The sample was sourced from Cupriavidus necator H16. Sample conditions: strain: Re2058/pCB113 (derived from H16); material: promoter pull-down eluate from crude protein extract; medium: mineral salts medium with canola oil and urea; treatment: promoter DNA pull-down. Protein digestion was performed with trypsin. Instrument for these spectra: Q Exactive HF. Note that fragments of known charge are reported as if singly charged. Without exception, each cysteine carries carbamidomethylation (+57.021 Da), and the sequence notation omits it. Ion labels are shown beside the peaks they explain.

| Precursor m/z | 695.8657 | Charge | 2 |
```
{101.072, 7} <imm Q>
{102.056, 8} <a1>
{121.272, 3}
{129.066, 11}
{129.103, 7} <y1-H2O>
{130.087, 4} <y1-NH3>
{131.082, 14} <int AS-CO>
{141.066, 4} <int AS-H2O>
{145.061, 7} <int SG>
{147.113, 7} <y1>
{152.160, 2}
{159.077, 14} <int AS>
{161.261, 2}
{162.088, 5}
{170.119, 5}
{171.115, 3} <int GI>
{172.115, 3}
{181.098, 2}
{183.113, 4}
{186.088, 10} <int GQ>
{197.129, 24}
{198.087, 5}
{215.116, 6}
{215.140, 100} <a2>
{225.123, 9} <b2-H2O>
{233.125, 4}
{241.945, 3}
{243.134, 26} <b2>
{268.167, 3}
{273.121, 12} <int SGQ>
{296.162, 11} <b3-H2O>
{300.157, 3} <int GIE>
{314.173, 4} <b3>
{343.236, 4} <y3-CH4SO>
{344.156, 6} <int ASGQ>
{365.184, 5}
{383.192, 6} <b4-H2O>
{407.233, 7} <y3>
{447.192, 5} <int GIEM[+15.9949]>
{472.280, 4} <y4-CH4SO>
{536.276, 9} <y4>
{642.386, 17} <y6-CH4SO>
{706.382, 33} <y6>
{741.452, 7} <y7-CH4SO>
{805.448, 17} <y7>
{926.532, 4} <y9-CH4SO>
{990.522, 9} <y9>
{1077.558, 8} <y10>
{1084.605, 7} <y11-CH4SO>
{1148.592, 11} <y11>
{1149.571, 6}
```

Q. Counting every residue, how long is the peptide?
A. Residues: 13.

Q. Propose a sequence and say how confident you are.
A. EIASGQVGIEM[+15.9949]LK
Match probability: 99%

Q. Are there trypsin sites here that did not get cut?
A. Missed sites: 0.

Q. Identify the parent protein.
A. DNA-directed RNA polymerase subunit omega (rpoZ, Q0KD22), residues 51 to 63.

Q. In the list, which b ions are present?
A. b2 and b3.

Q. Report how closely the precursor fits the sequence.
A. Error -0.4 ppm vs. calculated m/z 695.8660.